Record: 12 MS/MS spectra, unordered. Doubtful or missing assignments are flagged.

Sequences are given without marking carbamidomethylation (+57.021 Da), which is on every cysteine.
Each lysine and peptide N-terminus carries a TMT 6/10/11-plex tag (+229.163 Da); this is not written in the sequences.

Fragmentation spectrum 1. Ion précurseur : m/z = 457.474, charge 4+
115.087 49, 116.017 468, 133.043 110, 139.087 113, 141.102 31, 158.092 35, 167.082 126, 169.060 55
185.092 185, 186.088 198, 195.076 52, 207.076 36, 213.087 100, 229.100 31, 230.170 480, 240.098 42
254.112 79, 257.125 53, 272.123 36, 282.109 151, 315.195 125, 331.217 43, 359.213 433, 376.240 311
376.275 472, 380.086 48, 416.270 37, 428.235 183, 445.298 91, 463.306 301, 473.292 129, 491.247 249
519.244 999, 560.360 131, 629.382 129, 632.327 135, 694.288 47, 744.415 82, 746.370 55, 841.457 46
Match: ECINAAPDS[Phospho]PSK (0.99)
Modifications: phosphorylation on S9
Molecular formula: C68[13C]8H126N17[15N]2O28PS
Cleavages seen: 7 of 11
Assignments:
115.087 49 n/a, 116.017 468 n/a, 133.043 110 imm C(cam), 139.087 113 n/a, 141.102 31 n/a, 158.092 35 NA-CO internal, 167.082 126 PS-H2O internal, 169.060 55 n/a
185.092 185 PS internal, 186.088 198 NA internal, 195.076 52 n/a, 207.076 36 n/a, 213.087 100 PD internal, 229.100 31 n/a, 230.170 480 tag ion, 240.098 42 n/a
254.112 79 n/a, 257.125 53 NAA internal, 272.123 36 n/a, 282.109 151 n/a, 315.195 125 y4-H3PO4++, 331.217 43 a1, 359.213 433 b1, 376.240 311 n/a
376.275 472 y1, 380.086 48 PDS[Phospho] internal, 416.270 37 n/a, 428.235 183 n/a, 445.298 91 y2-H2O, 463.306 301 y2, 473.292 129 n/a, 491.247 249 a2
519.244 999 b2, 560.360 131 y3, 629.382 129 y4-H3PO4, 632.327 135 b3, 694.288 47 n/a, 744.415 82 y5-H3PO4, 746.370 55 b4, 841.457 46 y6-H3PO4

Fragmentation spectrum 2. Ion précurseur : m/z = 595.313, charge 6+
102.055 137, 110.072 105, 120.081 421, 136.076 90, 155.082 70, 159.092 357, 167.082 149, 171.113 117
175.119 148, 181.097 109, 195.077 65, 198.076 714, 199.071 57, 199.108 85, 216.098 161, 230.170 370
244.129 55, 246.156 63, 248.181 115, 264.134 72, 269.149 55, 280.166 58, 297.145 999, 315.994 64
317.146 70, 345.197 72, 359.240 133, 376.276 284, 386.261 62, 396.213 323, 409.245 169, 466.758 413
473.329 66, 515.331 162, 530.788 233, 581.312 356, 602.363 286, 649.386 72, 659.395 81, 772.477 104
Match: no reliable match

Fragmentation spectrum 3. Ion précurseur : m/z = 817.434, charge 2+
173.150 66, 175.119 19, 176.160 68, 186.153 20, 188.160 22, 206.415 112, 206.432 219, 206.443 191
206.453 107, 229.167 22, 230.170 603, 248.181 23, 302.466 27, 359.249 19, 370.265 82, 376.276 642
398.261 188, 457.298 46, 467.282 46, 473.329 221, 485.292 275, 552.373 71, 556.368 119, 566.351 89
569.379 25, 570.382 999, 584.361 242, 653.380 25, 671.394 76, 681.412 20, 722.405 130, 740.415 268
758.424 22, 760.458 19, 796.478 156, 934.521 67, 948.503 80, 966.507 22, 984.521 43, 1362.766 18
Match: PASVSS[Phospho]PEPPK (0.98)
Modifications: phosphorylation on S6
Molecular formula: C64[13C]8H119N14[15N]2O24P
Cleavages seen: 8 of 10
Assignments:
173.150 66 n/a, 175.119 19 n/a, 176.160 68 n/a, 186.153 20 n/a, 188.160 22 n/a, 206.415 112 n/a, 206.432 219 n/a, 206.443 191 n/a
206.453 107 n/a, 229.167 22 n/a, 230.170 603 tag ion, 248.181 23 n/a, 302.466 27 n/a, 359.249 19 y1-NH3, 370.265 82 a2, 376.276 642 y1
398.261 188 b2, 457.298 46 a3, 467.282 46 b3-H2O, 473.329 221 y2, 485.292 275 b3, 552.373 71 y3-H2O, 556.368 119 a4, 566.351 89 b4-H2O
569.379 25 n/a, 570.382 999 y3, 584.361 242 b4, 653.380 25 b5-H2O, 671.394 76 b5, 681.412 20 y4-H2O, 722.405 130 n/a, 740.415 268 b6-H3PO4
758.424 22 n/a, 760.458 19 n/a, 796.478 156 y5, 934.521 67 n/a, 948.503 80 n/a, 966.507 22 b8-H3PO4, 984.521 43 n/a, 1362.766 18 n/a

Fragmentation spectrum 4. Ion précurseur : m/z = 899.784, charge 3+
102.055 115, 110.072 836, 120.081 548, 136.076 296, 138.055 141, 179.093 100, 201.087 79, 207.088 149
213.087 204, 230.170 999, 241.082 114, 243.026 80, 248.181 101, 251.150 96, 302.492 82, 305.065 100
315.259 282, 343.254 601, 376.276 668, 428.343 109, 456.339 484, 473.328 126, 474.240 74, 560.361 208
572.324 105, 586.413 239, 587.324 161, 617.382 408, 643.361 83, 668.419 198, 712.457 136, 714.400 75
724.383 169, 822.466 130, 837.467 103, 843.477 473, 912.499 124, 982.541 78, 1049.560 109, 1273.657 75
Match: unidentified

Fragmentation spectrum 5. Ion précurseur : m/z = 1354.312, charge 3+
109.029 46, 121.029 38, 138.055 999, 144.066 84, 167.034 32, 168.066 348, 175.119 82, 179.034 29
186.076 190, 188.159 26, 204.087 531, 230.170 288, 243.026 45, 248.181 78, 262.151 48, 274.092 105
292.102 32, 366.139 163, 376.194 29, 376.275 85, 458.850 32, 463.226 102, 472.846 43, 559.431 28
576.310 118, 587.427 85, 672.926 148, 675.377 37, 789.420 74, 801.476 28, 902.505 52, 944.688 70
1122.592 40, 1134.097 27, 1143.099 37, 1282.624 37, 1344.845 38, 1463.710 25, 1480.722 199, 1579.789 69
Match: none found

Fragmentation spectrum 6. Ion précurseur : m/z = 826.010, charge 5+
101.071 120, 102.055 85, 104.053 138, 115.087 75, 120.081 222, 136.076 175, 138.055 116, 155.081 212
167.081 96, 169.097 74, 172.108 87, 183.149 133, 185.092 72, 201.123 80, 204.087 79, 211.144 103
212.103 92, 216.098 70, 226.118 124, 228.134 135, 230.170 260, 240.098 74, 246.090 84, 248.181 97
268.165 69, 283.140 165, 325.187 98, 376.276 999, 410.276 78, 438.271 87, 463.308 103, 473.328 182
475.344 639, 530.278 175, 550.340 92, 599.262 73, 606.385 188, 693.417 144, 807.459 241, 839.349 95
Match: unidentified

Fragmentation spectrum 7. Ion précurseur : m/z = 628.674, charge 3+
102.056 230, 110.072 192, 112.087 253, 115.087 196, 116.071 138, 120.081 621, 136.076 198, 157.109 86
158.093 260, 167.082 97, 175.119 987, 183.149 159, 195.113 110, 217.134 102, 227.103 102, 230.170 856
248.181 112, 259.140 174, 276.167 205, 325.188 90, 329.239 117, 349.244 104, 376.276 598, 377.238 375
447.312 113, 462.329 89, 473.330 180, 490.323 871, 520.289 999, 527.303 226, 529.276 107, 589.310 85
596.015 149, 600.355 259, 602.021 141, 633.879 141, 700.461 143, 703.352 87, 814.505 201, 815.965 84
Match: FLPLNIRNS[Phospho]PFTR (0.99)
Modifications: phosphorylation on S9
Molecular formula: C81[13C]4H136N22[15N]O23P
Cleavages seen: 7 of 12
Assignments:
102.056 230 n/a, 110.072 192 n/a, 112.087 253 imm R-NH3, 115.087 196 n/a, 116.071 138 n/a, 120.081 621 imm F, 136.076 198 n/a, 157.109 86 y1-H2O
158.093 260 y1-NH3, 167.082 97 n/a, 175.119 987 y1, 183.149 159 n/a, 195.113 110 n/a, 217.134 102 n/a, 227.103 102 n/a, 230.170 856 tag ion
248.181 112 n/a, 259.140 174 y2-NH3, 276.167 205 y2, 325.188 90 PLN internal, 329.239 117 n/a, 349.244 104 a1, 376.276 598 n/a, 377.238 375 b1
447.312 113 n/a, 462.329 89 a2, 473.330 180 n/a, 490.323 871 b2, 520.289 999 y4, 527.303 226 n/a, 529.276 107 n/a, 589.310 85 y5-H3PO4
596.015 149 precursor-H3PO4+++, 600.355 259 n/a, 602.021 141 n/a, 633.879 141 b9-H3PO4++, 700.461 143 b4, 703.352 87 y6-H3PO4, 814.505 201 b5, 815.965 84 n/a

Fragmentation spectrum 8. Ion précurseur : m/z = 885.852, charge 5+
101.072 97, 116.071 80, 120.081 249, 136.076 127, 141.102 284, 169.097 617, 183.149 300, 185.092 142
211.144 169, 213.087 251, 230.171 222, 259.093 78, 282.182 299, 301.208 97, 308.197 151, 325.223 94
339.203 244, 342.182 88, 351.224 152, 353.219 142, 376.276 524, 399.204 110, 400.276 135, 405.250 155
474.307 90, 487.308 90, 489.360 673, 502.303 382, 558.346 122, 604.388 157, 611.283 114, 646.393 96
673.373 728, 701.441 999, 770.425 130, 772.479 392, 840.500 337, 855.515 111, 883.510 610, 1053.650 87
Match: none found

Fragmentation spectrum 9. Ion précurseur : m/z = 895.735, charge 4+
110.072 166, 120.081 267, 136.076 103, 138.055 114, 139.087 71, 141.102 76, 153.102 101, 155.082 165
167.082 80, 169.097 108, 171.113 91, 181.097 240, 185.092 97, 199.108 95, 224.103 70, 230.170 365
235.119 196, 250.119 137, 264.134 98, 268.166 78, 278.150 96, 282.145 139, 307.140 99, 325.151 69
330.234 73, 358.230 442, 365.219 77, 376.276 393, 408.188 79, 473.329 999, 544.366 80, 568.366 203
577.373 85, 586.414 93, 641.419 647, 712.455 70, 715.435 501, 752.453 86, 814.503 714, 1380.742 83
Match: no confident match

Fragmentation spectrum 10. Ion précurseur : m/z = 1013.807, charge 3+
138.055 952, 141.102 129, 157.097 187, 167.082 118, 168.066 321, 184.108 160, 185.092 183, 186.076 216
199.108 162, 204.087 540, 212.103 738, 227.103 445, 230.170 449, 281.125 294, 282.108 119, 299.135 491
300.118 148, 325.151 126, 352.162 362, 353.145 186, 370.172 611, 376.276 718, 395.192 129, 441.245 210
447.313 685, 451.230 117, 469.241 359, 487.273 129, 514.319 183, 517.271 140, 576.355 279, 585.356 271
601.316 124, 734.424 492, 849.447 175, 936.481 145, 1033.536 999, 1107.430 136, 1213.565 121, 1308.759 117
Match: none found

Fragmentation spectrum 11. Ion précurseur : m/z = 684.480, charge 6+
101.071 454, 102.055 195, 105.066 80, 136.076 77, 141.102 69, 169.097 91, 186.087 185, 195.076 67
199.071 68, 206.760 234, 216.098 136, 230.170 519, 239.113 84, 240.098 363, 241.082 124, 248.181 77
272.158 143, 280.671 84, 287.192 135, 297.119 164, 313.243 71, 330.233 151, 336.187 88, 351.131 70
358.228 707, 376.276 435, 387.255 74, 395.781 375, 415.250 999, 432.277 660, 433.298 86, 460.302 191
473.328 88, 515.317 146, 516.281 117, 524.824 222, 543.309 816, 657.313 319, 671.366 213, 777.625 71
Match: unassigned

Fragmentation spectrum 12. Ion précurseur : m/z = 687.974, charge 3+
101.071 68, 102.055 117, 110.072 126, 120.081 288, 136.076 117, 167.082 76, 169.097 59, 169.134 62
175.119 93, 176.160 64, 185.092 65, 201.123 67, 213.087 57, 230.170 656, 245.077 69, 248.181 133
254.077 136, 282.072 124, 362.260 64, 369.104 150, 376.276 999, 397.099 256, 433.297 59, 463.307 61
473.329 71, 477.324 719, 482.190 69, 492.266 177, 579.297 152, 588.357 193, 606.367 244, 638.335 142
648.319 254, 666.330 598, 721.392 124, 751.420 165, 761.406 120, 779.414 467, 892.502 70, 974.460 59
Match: FDSSLLS[Phospho]S[Phospho]DDETK (0.99)
Modifications: phosphorylation on S7 and phosphorylation on S8
Molecular formula: C76[13C]8H136N16[15N]2O37P2
Cleavages seen: 9 of 12
Assignments:
101.071 68 n/a, 102.055 117 imm E, 110.072 126 n/a, 120.081 288 imm F, 136.076 117 n/a, 167.082 76 n/a, 169.097 59 n/a, 169.134 62 n/a
175.119 93 n/a, 176.160 64 n/a, 185.092 65 n/a, 201.123 67 SL internal, 213.087 57 n/a, 230.170 656 tag ion, 245.077 69 DE internal, 248.181 133 n/a
254.077 136 n/a, 282.072 124 n/a, 362.260 64 n/a, 369.104 150 n/a, 376.276 999 y1, 397.099 256 n/a, 433.297 59 n/a, 463.307 61 n/a
473.329 71 n/a, 477.324 719 y2, 482.190 69 n/a, 492.266 177 b2, 579.297 152 b3, 588.357 193 y3-H2O, 606.367 244 y3, 638.335 142 a4
648.319 254 b4-H2O, 666.330 598 b4, 721.392 124 y4, 751.420 165 a5, 761.406 120 b5-H2O, 779.414 467 b5, 892.502 70 b6, 974.460 59 n/a

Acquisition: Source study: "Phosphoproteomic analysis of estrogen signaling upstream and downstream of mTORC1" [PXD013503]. Source organism: Homo sapiens. Measured on Q Exactive.